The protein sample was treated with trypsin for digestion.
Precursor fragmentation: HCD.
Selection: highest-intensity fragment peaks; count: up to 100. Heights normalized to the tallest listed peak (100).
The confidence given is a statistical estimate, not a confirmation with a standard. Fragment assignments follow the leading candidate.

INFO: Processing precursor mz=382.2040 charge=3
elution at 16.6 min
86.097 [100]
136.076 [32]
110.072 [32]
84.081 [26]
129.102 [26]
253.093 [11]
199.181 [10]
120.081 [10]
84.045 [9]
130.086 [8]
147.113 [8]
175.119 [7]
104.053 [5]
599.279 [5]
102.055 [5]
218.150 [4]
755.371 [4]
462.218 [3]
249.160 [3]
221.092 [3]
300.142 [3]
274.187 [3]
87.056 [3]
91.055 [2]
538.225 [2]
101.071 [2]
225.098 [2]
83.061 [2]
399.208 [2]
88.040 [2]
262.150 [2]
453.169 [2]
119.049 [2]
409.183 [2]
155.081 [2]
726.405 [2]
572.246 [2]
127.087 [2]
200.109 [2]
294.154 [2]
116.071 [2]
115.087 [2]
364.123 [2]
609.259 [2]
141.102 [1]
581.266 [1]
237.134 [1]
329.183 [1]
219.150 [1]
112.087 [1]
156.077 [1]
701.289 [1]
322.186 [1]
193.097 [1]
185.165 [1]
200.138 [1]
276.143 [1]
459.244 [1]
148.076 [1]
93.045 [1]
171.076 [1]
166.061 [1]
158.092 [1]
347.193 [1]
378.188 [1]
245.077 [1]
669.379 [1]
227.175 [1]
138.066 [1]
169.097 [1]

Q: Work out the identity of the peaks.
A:
mz,ion
147.113,y1
218.150,y2
347.193,y3
462.218,y4
599.279,y5
300.142,y5++
755.371,y7
378.188,y7++
227.175,b2
129.102,y1-H2O
130.086,y1-NH3
200.138,y2-H2O
329.183,y3-H2O
581.266,y5-H2O
199.181,a2
193.097,int. YG-CO
221.092,int. YG
225.098,int. HD-CO
237.134,int. VH
245.077,int. DE
253.093,int. HD
294.154,int. GVH
409.183,int. GVHD
453.169,int. HDEA
84.045,imm E-H2O
84.081,imm K-NH3
86.097,imm L/I
88.040,imm D
102.055,imm E
110.072,imm H
136.076,imm Y

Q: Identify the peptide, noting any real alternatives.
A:
1. IIYGVHDEAK, probability 99%